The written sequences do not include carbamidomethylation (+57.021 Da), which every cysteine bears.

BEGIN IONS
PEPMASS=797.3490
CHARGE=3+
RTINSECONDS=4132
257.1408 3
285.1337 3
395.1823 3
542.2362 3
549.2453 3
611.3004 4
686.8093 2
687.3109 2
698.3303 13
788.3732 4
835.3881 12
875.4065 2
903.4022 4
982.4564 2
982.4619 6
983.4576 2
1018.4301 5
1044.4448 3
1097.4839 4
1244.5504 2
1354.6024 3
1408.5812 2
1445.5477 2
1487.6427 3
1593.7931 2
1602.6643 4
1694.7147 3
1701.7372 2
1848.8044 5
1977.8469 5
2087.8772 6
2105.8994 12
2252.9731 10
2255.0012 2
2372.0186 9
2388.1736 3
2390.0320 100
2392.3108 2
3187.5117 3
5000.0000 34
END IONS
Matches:
  HFQEFVDDQFDFHSYCLR	0.99
PTMs: only the fixed ones
Matched intensity: 78%
Backbone bonds with an ion: 14 of 17
Order not shown by the fragments: Y15-R18
Fragment assignments:
257.1408  a2+
285.1337  b2+
395.1823  b3-H2O+
542.2362  b4+
549.2453  y8++
611.3004  y4+
686.8093  y10++
687.3109  y10++ isotope
698.3303  y5+
788.3732  b6+
835.3881  y6+
875.4065  a7+
903.4022  b7+
982.4564  y7+
983.4576  y7+ isotope
1018.4301  b8+
1044.4448  y16-H2O++
1097.4839  y8+
1244.5504  y9+
1354.6024  y10-H2O+
1408.5812  b11+
1487.6427  y11+
1602.6643  y12+
1701.7372  y13+
1848.8044  y14+
1977.8469  y15+
2087.8772  y16-H2O+
2105.8994  y16+
2252.9731  y17+
2390.0320  prec+

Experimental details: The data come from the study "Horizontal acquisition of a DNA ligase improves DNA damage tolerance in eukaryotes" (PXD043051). Material from Adineta vaga was analysed. The sample: material: whole animal soluble protein extract. Protease: trypsin. Spectrometer: timsTOF Pro.